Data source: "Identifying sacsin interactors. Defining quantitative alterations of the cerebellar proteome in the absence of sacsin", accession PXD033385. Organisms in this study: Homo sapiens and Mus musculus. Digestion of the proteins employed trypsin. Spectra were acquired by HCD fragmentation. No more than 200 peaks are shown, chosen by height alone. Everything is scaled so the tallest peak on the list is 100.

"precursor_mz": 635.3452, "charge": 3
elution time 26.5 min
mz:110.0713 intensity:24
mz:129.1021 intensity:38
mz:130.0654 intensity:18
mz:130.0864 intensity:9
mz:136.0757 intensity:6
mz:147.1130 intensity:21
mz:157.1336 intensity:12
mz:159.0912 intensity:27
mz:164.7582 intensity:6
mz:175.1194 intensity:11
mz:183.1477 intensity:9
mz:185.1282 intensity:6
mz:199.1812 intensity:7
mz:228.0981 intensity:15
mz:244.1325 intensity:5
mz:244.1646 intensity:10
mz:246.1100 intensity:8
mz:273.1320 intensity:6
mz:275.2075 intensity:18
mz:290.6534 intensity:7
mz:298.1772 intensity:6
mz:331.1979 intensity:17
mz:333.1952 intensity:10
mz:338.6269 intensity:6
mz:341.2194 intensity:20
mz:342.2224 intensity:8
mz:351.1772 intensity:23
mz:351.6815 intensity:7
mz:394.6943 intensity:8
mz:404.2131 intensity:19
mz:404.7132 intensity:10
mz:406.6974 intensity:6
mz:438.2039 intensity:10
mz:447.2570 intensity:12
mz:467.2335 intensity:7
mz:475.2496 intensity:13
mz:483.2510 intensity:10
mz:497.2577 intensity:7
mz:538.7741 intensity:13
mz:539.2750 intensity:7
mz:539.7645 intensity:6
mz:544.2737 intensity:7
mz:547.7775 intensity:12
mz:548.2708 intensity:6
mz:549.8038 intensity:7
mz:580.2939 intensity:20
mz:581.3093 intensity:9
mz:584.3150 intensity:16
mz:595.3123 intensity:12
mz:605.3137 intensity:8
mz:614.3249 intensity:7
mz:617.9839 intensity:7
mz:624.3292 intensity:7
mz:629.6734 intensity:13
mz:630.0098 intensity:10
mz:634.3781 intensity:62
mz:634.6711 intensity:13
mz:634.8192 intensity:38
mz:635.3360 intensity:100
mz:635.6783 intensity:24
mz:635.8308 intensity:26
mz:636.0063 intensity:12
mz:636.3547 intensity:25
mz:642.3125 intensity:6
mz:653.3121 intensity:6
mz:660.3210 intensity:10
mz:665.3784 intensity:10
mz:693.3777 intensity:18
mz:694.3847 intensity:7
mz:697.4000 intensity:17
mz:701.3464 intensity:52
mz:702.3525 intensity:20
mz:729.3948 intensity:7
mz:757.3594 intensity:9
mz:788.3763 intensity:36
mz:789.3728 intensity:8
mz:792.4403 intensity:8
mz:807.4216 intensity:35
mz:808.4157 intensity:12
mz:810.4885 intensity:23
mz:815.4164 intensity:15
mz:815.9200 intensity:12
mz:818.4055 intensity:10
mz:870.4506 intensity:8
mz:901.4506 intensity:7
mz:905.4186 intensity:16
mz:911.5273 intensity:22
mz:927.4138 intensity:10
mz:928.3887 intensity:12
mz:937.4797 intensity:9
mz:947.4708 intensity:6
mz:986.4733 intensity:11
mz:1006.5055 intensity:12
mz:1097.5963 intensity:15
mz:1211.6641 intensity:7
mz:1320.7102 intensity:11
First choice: HRGASAINWTLIHGDKK (99%)
Monoisotopic mass: 1903.0177 Da
Share of listed intensity explained: 37%
Bond coverage: 10 of 16
Residues whose order the peaks leave open: H1-A6, G14-D15
Labelled peaks: 110.0713: Imm-H, 129.1021: y1-H2O, 130.0864: y1-NH3, 147.1130: y1, 157.1336: int(AI-CO), 159.0912: Imm-W, 185.1282: int(AI), 275.2075: y2, 290.6534: b6 2+, 404.2131: b8 2+, 404.7132: b8 2+ isotope, 447.2570: y4, 497.2577: b9 2+, 538.7741: b10-H2O 2+, 539.2750: b10-H2O 2+ isotope, 547.7775: b10 2+, 580.2939: b6, 584.3150: y5, 595.3123: b11-H2O 2+, 629.6734: parent-NH3 3+, 630.0098: parent-NH3 3+ isotope, 693.3777: b7, 694.3847: b7 isotope, 697.4000: y6, 729.3948: b13 2+, 807.4216: b8, 810.4885: y7, 815.4164: b15 2+, 815.9200: b15 2+ isotope, 870.4506: b16-H2O 2+, 911.5273: y8, 1097.5963: y9, 1211.6641: y10, 1320.7102: b12